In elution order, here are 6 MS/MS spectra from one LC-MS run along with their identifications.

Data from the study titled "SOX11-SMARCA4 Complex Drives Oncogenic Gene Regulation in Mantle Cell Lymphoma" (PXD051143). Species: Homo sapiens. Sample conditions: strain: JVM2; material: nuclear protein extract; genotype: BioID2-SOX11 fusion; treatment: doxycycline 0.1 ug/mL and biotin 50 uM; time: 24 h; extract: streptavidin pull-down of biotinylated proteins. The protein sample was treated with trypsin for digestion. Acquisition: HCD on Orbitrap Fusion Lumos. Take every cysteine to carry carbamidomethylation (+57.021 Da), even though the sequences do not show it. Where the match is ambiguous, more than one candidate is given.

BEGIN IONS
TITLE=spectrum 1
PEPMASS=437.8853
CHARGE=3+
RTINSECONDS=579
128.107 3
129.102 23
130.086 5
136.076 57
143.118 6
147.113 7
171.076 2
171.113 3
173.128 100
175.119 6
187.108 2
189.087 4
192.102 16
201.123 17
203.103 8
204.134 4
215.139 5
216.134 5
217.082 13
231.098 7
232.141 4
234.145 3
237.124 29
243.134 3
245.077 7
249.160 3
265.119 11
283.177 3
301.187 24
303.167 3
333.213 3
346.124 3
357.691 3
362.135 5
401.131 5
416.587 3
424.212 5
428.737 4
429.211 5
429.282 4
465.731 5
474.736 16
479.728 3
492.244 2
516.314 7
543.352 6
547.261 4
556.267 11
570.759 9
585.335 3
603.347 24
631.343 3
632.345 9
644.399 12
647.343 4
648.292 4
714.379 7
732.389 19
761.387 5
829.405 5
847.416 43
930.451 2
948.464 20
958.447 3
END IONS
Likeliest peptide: SLYTDESSKPGK (99%)
Backbone bonds with an ion: 10 of 11
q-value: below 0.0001
Protein: Nucleolar and spindle-associated protein 1 (NUSAP1, Q9BXS6)
Protein positions: 163-174
Peak identities:
147.113 y1
204.134 y2
301.187 y3
429.282 y4
516.314 y5
603.347 y6
732.389 y7
847.416 y8
424.212 y8++
948.464 y9
474.736 y9++
556.267 y10++
201.123 b2
129.102 y1-H2O
130.086 y1-NH3
187.108 y2-NH3
283.177 y3-H2O
585.335 y6-H2O
714.379 y7-H2O
357.691 y7-H2O++
829.405 y8-H2O
930.451 y9-H2O
465.731 y9-H2O++
547.261 y10-H2O++
173.128 a2
189.087 internal-TD-CO
216.134 internal-SK
217.082 internal-TD
237.124 internal-YT-CO
245.077 internal-DE
265.119 internal-YT
303.167 internal-SSK
346.124 internal-TDE
136.076 Imm-Y

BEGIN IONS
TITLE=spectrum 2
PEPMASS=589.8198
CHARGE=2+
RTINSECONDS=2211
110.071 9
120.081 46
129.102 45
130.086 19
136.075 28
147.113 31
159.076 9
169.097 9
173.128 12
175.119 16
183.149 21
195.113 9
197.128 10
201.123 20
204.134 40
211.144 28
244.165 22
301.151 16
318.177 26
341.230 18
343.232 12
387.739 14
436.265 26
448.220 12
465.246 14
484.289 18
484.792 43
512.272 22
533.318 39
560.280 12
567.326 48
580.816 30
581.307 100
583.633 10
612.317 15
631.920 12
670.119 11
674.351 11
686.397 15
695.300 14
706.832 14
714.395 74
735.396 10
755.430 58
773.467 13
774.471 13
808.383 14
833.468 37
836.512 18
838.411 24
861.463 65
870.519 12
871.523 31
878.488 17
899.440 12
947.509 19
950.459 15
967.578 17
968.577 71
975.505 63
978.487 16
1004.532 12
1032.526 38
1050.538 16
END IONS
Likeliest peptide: RALPEFFNGK (99%)
Backbone bonds with an ion: 6 of 9
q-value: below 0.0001
Peak identities:
147.113 y1
204.134 y2
318.177 y3
465.246 y4
612.317 y5
838.411 y7
341.230 b3
567.326 b5
714.395 b6
861.463 b7
975.505 b8
1032.526 b9
129.102 y1-H2O
130.086 y1-NH3
301.151 y3-NH3
448.220 y4-NH3
686.397 a6
833.468 a7
947.509 a8
1004.532 a9
580.816 parent-H2O++
581.307 parent-NH3++
183.149 internal-LP-CO
211.144 internal-LP
120.081 Imm-F

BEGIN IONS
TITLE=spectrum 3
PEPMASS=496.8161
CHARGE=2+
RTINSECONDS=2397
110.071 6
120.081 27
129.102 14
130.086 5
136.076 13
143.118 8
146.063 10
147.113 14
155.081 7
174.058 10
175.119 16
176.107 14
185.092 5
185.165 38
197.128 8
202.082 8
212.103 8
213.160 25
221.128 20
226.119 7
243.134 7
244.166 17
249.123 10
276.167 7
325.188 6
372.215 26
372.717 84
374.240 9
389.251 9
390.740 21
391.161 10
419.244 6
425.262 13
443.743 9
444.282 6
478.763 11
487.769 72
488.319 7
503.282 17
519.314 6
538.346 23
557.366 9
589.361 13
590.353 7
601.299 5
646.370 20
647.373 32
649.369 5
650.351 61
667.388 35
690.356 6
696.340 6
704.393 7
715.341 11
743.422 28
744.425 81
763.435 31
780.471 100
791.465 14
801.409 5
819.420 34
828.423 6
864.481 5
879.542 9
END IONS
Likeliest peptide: LVLEIIHR (99%)
Backbone bonds with an ion: 6 of 7
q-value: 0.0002
Protein: Transformation/transcription domain-associated protein (TRRAP, Q9Y4A5)
Protein positions: 92-99
Peak identities:
175.119 y1
425.262 y3
538.346 y4
667.388 y5
780.471 y6
390.740 y6++
879.542 y7
213.160 b2
185.165 a2
110.071 Imm-H
Looks chimeric with: QTIFENLK, 2+, precursor 496.77. Ions: y1 147.113, y3 374.240, y4 503.282, y5 650.351, y6 763.435, y7 864.481

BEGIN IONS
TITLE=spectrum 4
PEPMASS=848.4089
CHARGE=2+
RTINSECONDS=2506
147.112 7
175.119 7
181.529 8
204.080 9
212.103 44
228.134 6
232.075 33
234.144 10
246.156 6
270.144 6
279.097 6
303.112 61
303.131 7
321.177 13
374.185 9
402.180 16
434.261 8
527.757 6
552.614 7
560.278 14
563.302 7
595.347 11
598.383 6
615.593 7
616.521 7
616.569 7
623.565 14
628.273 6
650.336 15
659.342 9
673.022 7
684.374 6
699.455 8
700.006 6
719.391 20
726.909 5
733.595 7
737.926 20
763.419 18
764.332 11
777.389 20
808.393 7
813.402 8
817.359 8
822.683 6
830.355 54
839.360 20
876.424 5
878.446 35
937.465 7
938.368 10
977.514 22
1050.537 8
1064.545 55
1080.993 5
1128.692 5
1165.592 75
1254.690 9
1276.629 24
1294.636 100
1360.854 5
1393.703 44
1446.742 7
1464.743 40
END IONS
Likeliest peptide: ACAVETSVDLSEISSK (99%)
Backbone bonds with an ion: 14 of 15
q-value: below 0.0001
Protein: Cell division cycle-associated protein 2 (CDCA2, Q69YH5)
Protein positions: 234-249
Peak identities:
147.112 y1
234.144 y2
321.177 y3
434.261 y4
563.302 y5
650.336 y6
763.419 y7
878.446 y8
977.514 y9
1064.545 y10
1165.592 y11
1294.636 y12
1393.703 y13
1464.743 y14
232.075 b2
303.112 b3
402.180 b4
1276.629 y12-H2O
1446.742 y14-H2O
204.080 a2
374.185 a4

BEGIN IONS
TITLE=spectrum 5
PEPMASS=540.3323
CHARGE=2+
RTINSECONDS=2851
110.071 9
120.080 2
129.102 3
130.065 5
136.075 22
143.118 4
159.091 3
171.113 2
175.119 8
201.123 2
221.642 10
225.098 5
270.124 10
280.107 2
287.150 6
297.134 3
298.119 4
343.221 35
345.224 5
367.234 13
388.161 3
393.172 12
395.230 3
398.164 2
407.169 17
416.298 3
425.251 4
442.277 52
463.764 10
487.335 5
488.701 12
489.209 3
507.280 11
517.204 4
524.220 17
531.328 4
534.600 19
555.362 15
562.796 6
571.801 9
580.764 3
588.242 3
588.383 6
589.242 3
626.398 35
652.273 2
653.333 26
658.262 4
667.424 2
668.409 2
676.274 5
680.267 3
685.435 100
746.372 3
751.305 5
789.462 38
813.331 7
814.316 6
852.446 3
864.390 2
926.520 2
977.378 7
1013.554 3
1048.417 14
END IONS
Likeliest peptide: [Gln->pyro-Glu]-QLGLPTALKR (99%)
Backbone bonds with an ion: 5 of 9
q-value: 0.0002
Protein: mRNA turnover protein 4 homolog (MRTO4, Q9UKD2)
Protein positions: 155-164
Peak identities:
175.119 y1
416.298 y3
487.335 y4
588.383 y5
685.435 y6
343.221 y6++
395.230 b4
667.424 y6-H2O
668.409 y6-NH3
367.234 a4
531.328 parent-H2O++
Looks chimeric with: QWYESHYALPLGR, 3+, precursor 540.60. Ions: y3 345.224, y4 442.277, y5 555.362, y6 626.398, y7 789.462, y8 926.520, y9 1013.554

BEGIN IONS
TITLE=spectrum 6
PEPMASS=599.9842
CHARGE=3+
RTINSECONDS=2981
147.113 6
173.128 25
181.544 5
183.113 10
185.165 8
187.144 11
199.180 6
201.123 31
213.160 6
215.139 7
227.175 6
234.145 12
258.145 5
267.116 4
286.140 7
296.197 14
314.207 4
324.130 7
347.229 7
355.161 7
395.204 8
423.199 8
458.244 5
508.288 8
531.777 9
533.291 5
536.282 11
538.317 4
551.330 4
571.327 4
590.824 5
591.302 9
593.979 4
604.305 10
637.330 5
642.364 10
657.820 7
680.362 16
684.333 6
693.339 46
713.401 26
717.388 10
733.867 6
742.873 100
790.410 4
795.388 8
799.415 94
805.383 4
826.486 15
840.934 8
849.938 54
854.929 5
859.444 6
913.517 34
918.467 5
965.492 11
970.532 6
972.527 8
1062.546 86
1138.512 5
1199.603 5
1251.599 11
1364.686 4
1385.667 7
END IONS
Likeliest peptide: VTIVADHPGIDFGELSK (99%)
Backbone bonds with an ion: 14 of 16
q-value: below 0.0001
Protein: HMG domain-containing protein 4 (HMGXB4, Q9UGU5)
Protein positions: 423-439
Peak identities:
147.113 y1
234.145 y2
347.229 y3
533.291 y5
680.362 y6
795.388 y7
965.492 y9
1062.546 y10
531.777 y10++
1199.603 y11
657.820 y12++
1385.667 y13
693.339 y13++
742.873 y14++
799.415 y15++
849.938 y16++
201.123 b2
314.207 b3
258.145 y5-H2O++
591.302 y11-H2O++
684.333 y13-H2O++
733.867 y14-H2O++
790.410 y15-H2O++
840.934 y16-H2O++
183.113 b2-H2O
296.197 b3-H2O
173.128 a2
593.979 parent-H2O+++
185.165 internal-IV-CO
187.144 internal-TI-CO
213.160 internal-IV
215.139 internal-TI
286.140 internal-VAD
324.130 internal-ADH
423.199 internal-VADH